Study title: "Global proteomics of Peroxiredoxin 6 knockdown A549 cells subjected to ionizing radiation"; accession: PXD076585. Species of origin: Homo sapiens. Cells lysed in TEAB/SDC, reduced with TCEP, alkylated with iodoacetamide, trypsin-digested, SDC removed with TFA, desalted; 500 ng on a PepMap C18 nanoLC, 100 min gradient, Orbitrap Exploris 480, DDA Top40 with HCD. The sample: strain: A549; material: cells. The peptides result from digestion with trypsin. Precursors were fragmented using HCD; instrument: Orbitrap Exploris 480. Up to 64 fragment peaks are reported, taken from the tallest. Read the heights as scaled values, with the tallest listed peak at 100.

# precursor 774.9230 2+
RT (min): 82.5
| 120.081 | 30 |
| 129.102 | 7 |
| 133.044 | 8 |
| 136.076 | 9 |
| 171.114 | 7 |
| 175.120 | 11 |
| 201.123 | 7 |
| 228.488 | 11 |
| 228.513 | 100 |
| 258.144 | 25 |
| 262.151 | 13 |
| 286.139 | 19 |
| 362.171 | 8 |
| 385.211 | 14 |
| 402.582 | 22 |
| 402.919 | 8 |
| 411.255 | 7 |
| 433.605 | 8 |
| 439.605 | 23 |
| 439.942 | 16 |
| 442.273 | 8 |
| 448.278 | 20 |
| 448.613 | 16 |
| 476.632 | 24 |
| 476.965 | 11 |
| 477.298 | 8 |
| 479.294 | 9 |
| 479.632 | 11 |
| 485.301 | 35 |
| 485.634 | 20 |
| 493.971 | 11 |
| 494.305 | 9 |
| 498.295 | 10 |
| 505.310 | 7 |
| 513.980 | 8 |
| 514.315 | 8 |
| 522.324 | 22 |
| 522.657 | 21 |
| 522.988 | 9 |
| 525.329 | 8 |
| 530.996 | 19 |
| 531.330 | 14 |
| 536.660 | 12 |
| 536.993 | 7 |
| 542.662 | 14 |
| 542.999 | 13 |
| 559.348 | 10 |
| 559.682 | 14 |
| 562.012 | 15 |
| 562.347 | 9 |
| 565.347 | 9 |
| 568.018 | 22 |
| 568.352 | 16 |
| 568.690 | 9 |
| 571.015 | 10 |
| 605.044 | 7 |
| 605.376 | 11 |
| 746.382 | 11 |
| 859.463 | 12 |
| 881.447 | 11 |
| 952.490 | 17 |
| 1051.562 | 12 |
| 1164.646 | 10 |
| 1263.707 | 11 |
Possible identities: {"(+57.02)-DIVLVAYSALGSQR": 0.25, "D(+57.02)IVLVAYSALGSQR": 0.15}
Positional isomers that this scan does not fully resolve.
Peak identities (first sequence): 175.120 = y1+, 881.447 = y8+, 952.490 = y9+, 1051.562 = y10+, 1164.646 = y11+, 1263.707 = y12+, 286.139 = b2+, 385.211 = b3+, 498.295 = b4+, 258.144 = a2+, 136.076 = imm. Y